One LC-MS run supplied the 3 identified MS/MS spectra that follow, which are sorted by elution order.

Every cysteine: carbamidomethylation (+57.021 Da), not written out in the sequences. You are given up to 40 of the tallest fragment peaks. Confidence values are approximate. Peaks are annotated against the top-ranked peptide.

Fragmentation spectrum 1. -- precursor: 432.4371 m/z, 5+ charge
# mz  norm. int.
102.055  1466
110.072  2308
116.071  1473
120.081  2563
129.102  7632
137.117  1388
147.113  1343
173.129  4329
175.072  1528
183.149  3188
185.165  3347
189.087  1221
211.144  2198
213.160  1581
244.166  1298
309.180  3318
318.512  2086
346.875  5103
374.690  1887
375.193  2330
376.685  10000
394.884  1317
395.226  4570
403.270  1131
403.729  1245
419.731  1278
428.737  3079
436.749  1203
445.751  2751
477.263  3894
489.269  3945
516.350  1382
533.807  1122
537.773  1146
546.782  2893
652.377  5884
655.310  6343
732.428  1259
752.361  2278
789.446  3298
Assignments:
- y1+, 147.113
- y3+, 403.270
- y4+, 516.350
- y6+, 732.428
- y7+, 789.446
- y7++, 395.226
- y8++, 445.751
- y9++, 489.269
- y10++, 546.782
- b7++, 428.737
- b8++, 477.263
- b8+++, 318.512
- b9++, 533.807
- y1-H2O+, 129.102
- y8-H2O++, 436.749
- y10-H2O++, 537.773
- b7-H2O++, 419.731
- Imm-E, 102.055
- Imm-H, 110.072
- Imm-F, 120.081
Leading candidate: TKHDVKFPLDSTGSELKQK 99%
Elemental formula: C95H156N26O31; Monoisotopic mass: 2157.1430 Da; Mass error: +2.8 ppm; Protein: Ubiquitin domain-containing protein UBFD1 (UBFD1, O14562); Species: Homo sapiens

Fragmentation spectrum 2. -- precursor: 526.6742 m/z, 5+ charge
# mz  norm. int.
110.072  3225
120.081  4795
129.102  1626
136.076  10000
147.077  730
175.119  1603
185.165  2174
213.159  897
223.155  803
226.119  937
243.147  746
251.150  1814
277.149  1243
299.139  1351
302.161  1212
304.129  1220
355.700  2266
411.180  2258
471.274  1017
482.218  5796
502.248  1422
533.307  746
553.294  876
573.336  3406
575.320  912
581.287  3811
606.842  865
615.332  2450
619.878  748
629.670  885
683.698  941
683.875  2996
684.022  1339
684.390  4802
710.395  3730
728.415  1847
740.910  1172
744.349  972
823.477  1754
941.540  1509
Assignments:
- y1+, 175.119
- y5+, 573.336
- y6+, 710.395
- y6++, 355.700
- y7+, 823.477
- y9++, 533.307
- y10++, 606.842
- y12++, 683.875
- b2+, 251.150
- b3+, 411.180
- b4+, 482.218
- b5+, 581.287
- b6+, 744.349
- a2+, 223.155
- a5+, 553.294
- internal NK, 243.147
- Imm-H, 110.072
- Imm-F, 120.081
- Imm-Y, 136.076
Leading candidate: HLCAVYYNKNPGFEIIHGLLDR 99%
Elemental formula: C120H181N33O32S; Monoisotopic mass: 2628.3271 Da; Mass error: +2.9 ppm; Protein: Phenylalanine--tRNA ligase beta subunit (FARSB, Q9NSD9); Species: Homo sapiens

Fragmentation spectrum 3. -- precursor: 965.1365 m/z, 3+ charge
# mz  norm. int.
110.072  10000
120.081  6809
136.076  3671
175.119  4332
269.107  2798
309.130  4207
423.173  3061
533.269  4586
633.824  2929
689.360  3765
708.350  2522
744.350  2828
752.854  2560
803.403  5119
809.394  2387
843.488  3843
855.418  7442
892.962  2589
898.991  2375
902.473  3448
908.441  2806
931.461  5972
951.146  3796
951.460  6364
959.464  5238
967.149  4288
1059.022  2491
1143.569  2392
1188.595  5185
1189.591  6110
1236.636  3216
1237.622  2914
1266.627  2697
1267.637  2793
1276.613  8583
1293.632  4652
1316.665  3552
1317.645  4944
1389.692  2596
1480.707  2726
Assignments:
- y1+, 175.119
- y7+, 843.488
- y10+, 1189.591
- y11+, 1276.613
- y12+, 1389.692
- y21++, 1143.569
- b3+, 309.130
- b4+, 423.173
- b15++, 752.854
- b16++, 809.394
- y15-NH3++, 855.418
- b15-NH3++, 744.350
- parent-NH3+++, 959.464
- Imm-H, 110.072
- Imm-F, 120.081
Leading candidate: (carb)-GAHNGQGLGNAFLSHISACDGIFHLTR 90%
Elemental formula: C124H189N41O38S; Monoisotopic mass: 2892.3838 Da; Mass error: +1.3 ppm; Protein: Obg-like ATPase 1 (OLA1, Q9NTK5); Species: Homo sapiens
Probable second peptide in the scan: MHPALSAFPSNIFYEGSLQNGVTAADR (3+), giving b2+ 269.107, y5+ 533.269, y7+ 689.360, b7+ 708.350, y8+ 803.403, y9+ 931.461, y12+ 1188.595, b12+ 1266.627, y13+ 1317.645, y14+ 1480.707

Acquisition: The material is from Homo sapiens. Recorded for this sample: extract: whole proteome; method: triplex SILAC (light/medium/heavy), basic reversed-phase fractionation, Q Exactive; silac mix: light DMSO, medium lenalidomide 1 uM, heavy lenalidomide 10 uM; fraction: 04. Proteins were subjected to digestion with trypsin. Peptides were fragmented with HCD.